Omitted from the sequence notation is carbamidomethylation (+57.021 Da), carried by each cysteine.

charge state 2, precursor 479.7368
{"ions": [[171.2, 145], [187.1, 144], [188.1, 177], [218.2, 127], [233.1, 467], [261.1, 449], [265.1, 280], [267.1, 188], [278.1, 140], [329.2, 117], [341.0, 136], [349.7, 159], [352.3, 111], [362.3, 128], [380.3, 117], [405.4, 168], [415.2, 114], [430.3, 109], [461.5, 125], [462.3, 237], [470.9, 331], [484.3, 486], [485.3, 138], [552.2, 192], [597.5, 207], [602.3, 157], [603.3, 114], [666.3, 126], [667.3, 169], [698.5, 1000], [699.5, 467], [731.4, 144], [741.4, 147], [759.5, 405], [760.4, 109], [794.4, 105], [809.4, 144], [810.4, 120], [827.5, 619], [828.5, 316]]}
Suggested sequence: METIHEAK
Posterior probability: 0.99
Competing matches: nothing close
Modified residues: none
Molecular formula: C40H67N11O14S
Calculated mass: 957.4590 Da
Backbone bonds with an ion: 5 of 7
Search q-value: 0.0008
Residues whose order the peaks leave open: H5-E6, A7-K8
Interpreted peaks: 218.2 is y2+; 233.1 is a2+; 261.1 is b2+; 329.2 is y3-H2O+; 362.3 is b3+; 470.9 is precursor-H2O++; 484.3 is y4+; 485.3 is y4+ 13C; 597.5 is y5+; 698.5 is y6+; 699.5 is y6+ 13C; 741.4 is b6+; 794.4 is b7-H2O+; 809.4 is y7-H2O+; 827.5 is y7+; 828.5 is y7+ 13C

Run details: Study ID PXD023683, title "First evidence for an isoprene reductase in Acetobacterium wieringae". Sample details: organism: enrichment culture (Acetobacterium wieringae and Comamonas sp.); material: cells; medium: H2/bicarbonate minimal medium; treatment: isoprene; time: 10 days. Digest: trypsin. MS/MS on Orbitrap Fusion Lumos, fragmentation by HCD. Low-resolution MS/MS; allow 0.5 m/z on fragment masses.